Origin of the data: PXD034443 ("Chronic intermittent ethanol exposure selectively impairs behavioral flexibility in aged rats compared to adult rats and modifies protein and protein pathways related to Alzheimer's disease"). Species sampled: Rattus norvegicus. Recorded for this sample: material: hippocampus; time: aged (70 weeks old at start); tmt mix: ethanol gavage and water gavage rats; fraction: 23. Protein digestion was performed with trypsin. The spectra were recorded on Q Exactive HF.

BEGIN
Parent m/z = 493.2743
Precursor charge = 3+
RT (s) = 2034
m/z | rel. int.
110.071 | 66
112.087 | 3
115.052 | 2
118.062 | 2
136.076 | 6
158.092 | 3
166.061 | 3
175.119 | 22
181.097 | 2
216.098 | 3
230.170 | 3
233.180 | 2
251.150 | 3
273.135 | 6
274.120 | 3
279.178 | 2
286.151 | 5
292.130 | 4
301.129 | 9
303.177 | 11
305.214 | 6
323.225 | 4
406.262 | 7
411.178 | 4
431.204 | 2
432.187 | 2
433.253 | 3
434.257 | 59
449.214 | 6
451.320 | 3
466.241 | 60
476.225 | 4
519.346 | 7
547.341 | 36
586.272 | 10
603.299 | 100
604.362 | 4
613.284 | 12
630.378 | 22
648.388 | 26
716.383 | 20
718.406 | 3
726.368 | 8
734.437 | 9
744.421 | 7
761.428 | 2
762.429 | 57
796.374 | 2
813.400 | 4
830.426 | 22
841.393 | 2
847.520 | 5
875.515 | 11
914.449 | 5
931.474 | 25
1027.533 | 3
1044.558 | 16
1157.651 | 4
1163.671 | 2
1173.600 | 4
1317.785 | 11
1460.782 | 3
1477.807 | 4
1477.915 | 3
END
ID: (tmtpro)-EITNIHYQR
Reliability: 99%
Could also be: n/a
Elemental formula: C59[13C]7H105N17[15N]2O19
Monoisotopic mass: 1476.8010 Da
Precursor error: +0.1 ppm
Share of listed intensity explained: 86%
Bond coverage: 8 of 8
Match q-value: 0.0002
Source protein: Contactin-1 (Cntn1, Q63198)
Protein's organism: Rattus norvegicus
Measured neutral mass: 1476.801 Da
Order not shown by the fragments: none
Fragment matches:
175.119  y1 +R
303.177  y2 +Q
466.241  y3 +Y
603.299  y4 +H
716.383  y5 +I
830.426  y6 +N
931.474  y7 +T
1044.558  y8 +I
434.257  b1 +(tmtpro)-E
547.341  b2 +I
648.388  b3 +T
762.429  b4 +N
875.515  b5 +I
158.092  y1-NH3
286.151  y2-NH3
449.214  y3-NH3
586.272  y4-NH3
813.400  y6-NH3
914.449  y7-NH3
1027.533  y8-NH3
630.378  b3-H2O
744.421  b4-H2O
406.262  a1
519.346  a2
734.437  a4
847.520  a5
1477.807  p
216.098  int(TN)
251.150  int(IH)
273.135  int(HY-CO)
292.130  int(YQ)
301.129  int(HY)
110.071  immonium H
112.087  immonium R-NH3
136.076  immonium Y
305.214  whole tag